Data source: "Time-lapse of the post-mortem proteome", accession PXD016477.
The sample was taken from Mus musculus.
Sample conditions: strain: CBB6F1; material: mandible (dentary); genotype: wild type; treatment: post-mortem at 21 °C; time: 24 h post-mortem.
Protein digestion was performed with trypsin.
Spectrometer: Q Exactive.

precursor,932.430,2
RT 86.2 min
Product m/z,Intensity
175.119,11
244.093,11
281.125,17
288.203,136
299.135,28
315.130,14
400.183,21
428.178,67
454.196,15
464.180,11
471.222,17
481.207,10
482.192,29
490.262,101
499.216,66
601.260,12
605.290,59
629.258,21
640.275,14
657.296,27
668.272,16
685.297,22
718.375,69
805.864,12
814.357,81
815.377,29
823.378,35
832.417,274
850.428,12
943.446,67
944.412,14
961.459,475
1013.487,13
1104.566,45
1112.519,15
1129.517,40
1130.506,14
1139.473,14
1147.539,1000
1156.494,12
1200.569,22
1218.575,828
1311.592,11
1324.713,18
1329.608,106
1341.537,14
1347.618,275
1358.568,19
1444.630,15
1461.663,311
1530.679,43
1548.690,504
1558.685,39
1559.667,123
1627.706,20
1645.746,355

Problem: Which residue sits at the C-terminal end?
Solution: R, arginine.

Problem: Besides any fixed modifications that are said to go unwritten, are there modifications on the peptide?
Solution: None.

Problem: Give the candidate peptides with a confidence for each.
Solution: FAPSNEAWENLDSDIR, probability 0.99

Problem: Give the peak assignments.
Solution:
mz,ion
175.119,y1
244.093,internal NE
281.125,internal PSN-H2O
288.203,y2
299.135,internal PSN
315.130,internal NEA
428.178,internal PSNE
490.262,y4
499.216,internal PSNEA
605.290,y5
629.258,b6-NH3
685.297,internal PSNEAW
718.375,y6
823.378,y14++
832.417,y7
943.446,y8-H2O
961.459,y8
1130.506,y9-NH3
1147.539,y9
1200.569,y10-H2O
1218.575,y10
1329.608,y11-H2O
1347.618,y11
1461.663,y12
1530.679,y13-H2O
1548.690,y13
1645.746,y14

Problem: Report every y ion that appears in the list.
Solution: y1, y2, y4, y5, y6, y7, y8, y9, y10, y11, y12, y13 and y14.

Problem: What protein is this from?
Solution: Periostin (Postn, Q62009), residues 137 to 152.

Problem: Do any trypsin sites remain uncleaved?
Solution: It has none.

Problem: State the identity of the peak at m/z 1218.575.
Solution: Assignment for m/z 1218.575: y10, i.e. the last 10 residues (AWENLDSDIR), charge 1+.